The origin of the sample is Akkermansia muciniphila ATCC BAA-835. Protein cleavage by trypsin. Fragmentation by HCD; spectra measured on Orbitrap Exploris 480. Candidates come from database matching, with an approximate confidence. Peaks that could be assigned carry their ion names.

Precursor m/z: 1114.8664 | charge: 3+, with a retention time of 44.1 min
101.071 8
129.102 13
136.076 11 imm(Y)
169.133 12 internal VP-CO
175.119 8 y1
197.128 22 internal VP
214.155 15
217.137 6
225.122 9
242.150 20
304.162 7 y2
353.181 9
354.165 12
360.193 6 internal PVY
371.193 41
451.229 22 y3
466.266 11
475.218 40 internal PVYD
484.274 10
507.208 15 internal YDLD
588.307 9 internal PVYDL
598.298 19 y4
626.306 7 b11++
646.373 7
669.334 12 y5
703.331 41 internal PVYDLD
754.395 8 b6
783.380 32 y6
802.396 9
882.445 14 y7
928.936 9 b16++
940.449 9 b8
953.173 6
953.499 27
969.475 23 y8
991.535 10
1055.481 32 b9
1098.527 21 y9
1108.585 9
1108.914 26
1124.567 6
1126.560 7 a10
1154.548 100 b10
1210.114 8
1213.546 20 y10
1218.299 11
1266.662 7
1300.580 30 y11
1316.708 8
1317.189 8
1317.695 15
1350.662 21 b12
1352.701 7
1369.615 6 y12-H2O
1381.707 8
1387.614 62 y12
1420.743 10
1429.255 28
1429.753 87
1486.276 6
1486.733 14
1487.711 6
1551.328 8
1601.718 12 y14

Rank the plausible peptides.
- LIHENFGEDVPVYDLDVSSDESVNAFFER (0.90)

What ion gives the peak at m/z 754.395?
What appears at m/z 754.395 is b6, namely the first 6 residues (LIHENF), charge 1+.

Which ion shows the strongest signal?
m/z 1154.548, ion b10, the first 10 residues (LIHENFGEDV), charge 1+.

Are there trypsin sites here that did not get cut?
No missed sites.